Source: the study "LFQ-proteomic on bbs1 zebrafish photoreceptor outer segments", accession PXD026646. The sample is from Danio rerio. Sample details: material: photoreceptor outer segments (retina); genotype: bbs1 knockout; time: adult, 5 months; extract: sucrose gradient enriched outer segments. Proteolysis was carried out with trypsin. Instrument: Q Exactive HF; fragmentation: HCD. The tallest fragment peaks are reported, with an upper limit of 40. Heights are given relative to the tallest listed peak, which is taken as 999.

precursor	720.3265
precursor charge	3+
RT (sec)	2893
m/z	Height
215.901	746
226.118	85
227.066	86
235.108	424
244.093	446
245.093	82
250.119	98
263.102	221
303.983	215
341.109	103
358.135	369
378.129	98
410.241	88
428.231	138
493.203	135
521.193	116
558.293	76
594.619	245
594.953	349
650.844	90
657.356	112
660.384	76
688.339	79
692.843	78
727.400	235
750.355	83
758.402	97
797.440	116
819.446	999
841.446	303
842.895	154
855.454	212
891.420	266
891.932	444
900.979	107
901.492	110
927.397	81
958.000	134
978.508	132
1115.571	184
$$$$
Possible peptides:
1) DFDPGQDTYQHPPADGSALK (90%)
PTMs: none | Molecular formula: C94H135N25O34 | Monoisotopic mass: 2157.9603 Da | Intensity explained: 35% | Bond coverage: 7 of 19 | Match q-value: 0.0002 | Source protein: Aconitate hydratase, mitochondrial (aco2, Q6PEI6) | Taxon: Danio rerio | Neutral mass: 2157.958 Da | Residues the ladder does not order: D1-F2, G5-Q6, T8-H11, P13-K20
What each peak is: 235.108 [a2] | 244.093 [internal ADG] | 245.093 [b2-H2O] | 263.102 [b2] | 378.129 [b3] | 428.231 [y9²⁺] | 594.619 [y17³⁺] | 594.953 [y17³⁺ 13C] | 692.843 [y13²⁺] | 750.355 [y14²⁺] | 758.402 [y8] | 842.895 [y16²⁺] | 855.454 [y9] | 891.420 [y17²⁺]